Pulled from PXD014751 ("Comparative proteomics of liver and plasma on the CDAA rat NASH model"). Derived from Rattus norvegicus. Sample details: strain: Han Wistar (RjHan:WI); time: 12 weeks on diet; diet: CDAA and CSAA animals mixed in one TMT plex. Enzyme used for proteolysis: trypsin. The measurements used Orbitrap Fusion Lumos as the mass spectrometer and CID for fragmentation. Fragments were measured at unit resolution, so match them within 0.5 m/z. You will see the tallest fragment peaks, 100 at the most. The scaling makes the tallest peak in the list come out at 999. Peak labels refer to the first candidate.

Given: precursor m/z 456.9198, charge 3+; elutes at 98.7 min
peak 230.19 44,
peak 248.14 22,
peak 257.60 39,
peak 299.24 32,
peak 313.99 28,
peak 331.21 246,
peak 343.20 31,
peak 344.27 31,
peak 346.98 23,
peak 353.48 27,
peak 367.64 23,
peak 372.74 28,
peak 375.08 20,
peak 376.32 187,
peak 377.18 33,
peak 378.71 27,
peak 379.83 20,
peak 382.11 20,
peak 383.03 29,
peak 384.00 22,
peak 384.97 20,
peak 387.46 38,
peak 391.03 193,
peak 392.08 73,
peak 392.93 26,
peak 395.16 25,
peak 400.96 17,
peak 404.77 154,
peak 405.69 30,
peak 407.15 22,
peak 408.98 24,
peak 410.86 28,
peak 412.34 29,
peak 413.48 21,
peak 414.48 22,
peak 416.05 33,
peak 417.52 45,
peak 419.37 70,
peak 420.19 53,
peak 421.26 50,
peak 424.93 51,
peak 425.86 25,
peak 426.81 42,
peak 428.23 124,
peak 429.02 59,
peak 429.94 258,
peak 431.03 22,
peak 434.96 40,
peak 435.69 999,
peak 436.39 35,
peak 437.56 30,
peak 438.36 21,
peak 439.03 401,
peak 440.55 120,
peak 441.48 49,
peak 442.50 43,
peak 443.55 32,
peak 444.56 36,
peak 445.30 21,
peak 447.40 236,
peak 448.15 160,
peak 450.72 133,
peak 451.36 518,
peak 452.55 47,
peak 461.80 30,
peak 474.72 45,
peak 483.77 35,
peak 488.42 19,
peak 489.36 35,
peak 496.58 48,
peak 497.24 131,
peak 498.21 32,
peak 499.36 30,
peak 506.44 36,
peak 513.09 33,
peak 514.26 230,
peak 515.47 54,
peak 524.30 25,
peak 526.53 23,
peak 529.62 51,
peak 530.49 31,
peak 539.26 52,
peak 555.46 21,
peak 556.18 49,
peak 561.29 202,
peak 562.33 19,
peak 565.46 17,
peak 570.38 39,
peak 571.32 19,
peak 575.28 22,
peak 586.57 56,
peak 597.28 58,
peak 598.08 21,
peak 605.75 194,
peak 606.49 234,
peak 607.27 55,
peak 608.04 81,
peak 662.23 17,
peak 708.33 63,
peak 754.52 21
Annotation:
376.32,y1
447.40,y2
561.29,y3
428.23,y5++
514.26,b2
331.21,b3++
404.77,b4++
497.24,b6++ or y6++
562.33,y3 isotope
Candidate sequences:
* (+229.16)-FHM(+15.99)FNAK(+229.16) | 99%
Elemental formula: C58[13C]8H99N13[15N]2O14S
Calculated mass: 1367.7426 Da
Precursor error: -3.6 ppm
Share of listed intensity explained: 20%
Observed mass: 1367.738 Da
Peptide ends: one end was not made by the enzyme
Order not shown by the fragments: F1-H2